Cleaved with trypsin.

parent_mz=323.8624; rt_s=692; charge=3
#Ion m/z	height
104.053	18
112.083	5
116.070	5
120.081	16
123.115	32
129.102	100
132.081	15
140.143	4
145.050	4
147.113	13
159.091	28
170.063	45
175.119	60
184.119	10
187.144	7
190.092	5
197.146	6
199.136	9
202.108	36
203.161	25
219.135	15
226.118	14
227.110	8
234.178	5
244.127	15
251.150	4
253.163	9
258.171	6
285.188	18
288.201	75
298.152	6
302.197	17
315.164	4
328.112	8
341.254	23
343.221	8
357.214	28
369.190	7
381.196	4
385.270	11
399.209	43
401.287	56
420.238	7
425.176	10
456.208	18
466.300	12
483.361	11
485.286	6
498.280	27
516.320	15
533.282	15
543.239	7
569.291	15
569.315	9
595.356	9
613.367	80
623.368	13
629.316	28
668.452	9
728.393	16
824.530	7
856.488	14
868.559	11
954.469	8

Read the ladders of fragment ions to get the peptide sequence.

Converting the precursor at m/z 323.8624 (3+) to neutral mass gives 968.565 Da.

The y ions, taken from the C-terminus, build up from water plus a proton (19.018):
y1 175.119: +156.101 = R
y2 288.201: +113.082 = L/I
y3 401.287: +113.086 = L/I
y5 613.367: +212.080 = possibly D + P (order not shown)
y6 728.393: +115.026 = D
y7 856.488: +128.095 = K
Last y ion to whole peptide (MH+): 113.08 = L/I

b series, read from the N-terminus, beginning at a proton (1.007):
b? 357.214: +356.207 = unidentified residues
b? 569.291: +212.077 = possibly D + P (order not shown)
From the last b ion up to MH+ less water: 382.27 = unidentified residues

That gives LKD<gap 212.077>LLR; these steps do not settle the rest. L stands for leucine or isoleucine, which have the same mass.

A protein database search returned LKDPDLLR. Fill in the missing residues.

212.077 Da is PD, whose residues add up to 212.080.
The whole peptide comes to 968.565 Da, against 968.565 measured.

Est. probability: 99%
Annotation: 613.367 (y_5); 288.201 (y_2); 175.119 (y_1); 401.287 (y_3); 357.214 (b_3); 456.208 (int. KDPD); 728.393 (y_6); 569.291 (b_5); 856.488 (y_7); 595.356 (y_5-H2O); 328.112 (int. DPD); 420.238 (y_7-NH3²⁺); 485.286 (precursor²⁺)